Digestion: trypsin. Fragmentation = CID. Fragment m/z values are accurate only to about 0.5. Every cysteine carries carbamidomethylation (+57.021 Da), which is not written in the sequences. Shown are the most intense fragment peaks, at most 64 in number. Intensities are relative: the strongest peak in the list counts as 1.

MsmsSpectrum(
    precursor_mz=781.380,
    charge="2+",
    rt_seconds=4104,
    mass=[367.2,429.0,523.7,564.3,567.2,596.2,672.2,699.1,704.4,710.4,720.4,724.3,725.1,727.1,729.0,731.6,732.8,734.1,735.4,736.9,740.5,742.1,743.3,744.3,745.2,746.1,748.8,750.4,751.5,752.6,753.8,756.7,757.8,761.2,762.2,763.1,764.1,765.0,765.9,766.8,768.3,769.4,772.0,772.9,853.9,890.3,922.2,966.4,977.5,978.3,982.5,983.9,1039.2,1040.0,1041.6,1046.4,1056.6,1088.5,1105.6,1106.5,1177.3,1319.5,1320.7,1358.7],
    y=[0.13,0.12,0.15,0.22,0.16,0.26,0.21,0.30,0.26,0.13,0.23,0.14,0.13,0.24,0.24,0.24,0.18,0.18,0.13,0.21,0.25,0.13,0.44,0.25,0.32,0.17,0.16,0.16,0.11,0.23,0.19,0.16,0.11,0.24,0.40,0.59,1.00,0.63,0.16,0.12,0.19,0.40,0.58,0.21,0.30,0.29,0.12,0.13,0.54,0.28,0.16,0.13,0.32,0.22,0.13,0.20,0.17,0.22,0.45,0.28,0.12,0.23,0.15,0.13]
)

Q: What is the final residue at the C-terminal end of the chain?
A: Lysine, symbol K.

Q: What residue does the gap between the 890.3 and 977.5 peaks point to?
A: The residue mass of serine (S) is 87.0, which matches the gap of 87.2.

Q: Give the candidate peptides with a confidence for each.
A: LEDVQSFFTQYGK
Reliability: 0.99

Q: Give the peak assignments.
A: [(772.0, "precursor-H2O 2+"), (977.5, "y8"), (1105.6, "y9"), (743.3, "y6"), (890.3, "y7"), (1106.5, "y9 isotope"), (596.2, "y5"), (744.3, "y6 isotope"), (1319.5, "y11"), (672.2, "b6"), (567.2, "b5-H2O"), (1320.7, "y11 isotope"), (966.4, "b8"), (1358.7, "b11"), (367.2, "y3"), (429.0, "a4")]

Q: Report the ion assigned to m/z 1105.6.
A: m/z: 1105.6 | Ion: y9 | Description: the last 9 residues (QSFFTQYGK), charge 1+

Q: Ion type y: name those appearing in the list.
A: y3, y5, y6, y7, y8, y9 and y11.

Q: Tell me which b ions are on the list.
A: b6, b8 and b11.

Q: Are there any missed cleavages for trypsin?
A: Zero.